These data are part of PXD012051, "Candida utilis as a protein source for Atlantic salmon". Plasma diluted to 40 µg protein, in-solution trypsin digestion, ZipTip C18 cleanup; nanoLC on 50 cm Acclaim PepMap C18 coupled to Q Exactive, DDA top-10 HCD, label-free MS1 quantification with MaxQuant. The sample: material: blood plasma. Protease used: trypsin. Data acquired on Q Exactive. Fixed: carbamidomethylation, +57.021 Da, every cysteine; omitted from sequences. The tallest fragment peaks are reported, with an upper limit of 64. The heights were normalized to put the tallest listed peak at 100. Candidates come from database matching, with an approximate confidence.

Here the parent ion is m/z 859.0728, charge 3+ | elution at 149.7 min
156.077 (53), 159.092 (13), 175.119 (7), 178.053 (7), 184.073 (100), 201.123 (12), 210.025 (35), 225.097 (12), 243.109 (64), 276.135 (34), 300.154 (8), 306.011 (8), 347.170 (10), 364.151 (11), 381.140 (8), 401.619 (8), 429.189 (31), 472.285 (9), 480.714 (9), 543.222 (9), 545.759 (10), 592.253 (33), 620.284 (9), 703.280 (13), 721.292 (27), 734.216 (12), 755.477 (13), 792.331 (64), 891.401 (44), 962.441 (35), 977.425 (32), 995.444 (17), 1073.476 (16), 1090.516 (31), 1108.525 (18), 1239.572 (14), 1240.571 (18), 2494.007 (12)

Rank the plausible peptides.
VGGGYGSTQSTIMVFQAVAEYWSH
Est. probability: 0.99

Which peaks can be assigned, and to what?
156.077 y1 +H
243.109 y2 +S
429.189 y3 +W
592.253 y4 +Y
721.292 y5 +E
792.331 y6 +A
891.401 y7 +V
962.441 y8 +A
545.759 y9²⁺ +Q
995.444 b11
1108.525 b12 +I
1239.572 b13 +M
225.097 y2-H2O
703.280 y5-H2O
1073.476 y9-NH3
977.425 b11-H2O
276.135 int. FQ
300.154 int. VAE
347.170 int. FQA
364.151 int. AEY
159.092 immonium W
1240.571 b13 isotope

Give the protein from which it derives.
Complement C3 (LOC106595495, A0A1S3QRL5), residues 1261 to 1284 (not unique: other genes encoding it, 3).

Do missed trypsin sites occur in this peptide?
Zero missed sites.

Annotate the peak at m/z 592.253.
The m/z 592.253 peak is y4, meaning the last 4 residues (YWSH), charge 1+.

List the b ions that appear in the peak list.
b11, b12 and b13.